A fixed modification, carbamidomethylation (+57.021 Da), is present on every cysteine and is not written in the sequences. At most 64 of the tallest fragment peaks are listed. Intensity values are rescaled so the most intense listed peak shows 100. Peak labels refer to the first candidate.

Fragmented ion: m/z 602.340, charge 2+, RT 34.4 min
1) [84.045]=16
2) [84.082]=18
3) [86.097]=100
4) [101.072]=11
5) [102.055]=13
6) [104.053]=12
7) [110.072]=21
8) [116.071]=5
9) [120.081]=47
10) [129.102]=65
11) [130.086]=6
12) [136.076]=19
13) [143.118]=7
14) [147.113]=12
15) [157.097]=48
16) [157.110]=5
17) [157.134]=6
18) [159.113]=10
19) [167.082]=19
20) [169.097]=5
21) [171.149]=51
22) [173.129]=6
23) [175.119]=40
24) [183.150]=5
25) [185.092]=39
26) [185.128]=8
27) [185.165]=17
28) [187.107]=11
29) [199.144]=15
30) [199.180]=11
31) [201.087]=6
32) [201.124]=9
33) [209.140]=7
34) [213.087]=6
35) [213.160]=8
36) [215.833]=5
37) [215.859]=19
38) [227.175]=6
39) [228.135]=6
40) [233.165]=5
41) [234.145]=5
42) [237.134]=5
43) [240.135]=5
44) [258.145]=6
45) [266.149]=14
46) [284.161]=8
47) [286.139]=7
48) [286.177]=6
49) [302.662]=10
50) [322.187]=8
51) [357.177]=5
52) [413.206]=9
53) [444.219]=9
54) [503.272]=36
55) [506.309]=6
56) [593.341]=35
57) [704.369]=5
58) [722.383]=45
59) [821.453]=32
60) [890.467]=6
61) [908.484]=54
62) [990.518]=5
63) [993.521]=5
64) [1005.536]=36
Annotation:
y1 +R 175.12
y2 +F 322.19
y4 +AL 506.31
y5 +S 593.34
y6 +E 722.38
y7 +V 821.45
y8 +S 908.48
y9 +P 1005.54
y9^2 503.27
b2 +VV 199.14
y1-H2O 157.11
y6-H2O 704.37
y8-H2O 890.47
a2 171.15
int. PS-CO 157.10
int. AL-CO 157.13
int. SV-CO 159.11
int. PS-H2O 167.08
int. SV-H2O 169.10
int. PS 185.09
int. AL 185.13
int. SV 187.11
int. VPS-H2O 266.15
int. VPS 284.16
int. PSVE 413.21
Imm-E-H2O 84.05
Imm-L/I 86.10
Imm-E 102.06
Imm-F 120.08
Candidate peptides:
1) VVPSVESALFR (very strong)
Modified residues: none | Monoisotopic mass: 1202.6659 Da | Matched intensity: 67% | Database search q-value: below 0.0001

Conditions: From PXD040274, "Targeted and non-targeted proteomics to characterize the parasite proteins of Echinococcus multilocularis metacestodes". Taxonomy: Echinococcus multilocularis. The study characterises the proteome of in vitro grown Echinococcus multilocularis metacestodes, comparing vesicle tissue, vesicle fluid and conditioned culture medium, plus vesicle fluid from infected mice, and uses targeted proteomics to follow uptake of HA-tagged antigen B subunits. Conditions of this sample: material: metacestode vesicle tissue; method: nanoLC C18, Q Exactive, data-dependent label-free. Cleavage enzyme: trypsin. Fragmentation type: HCD.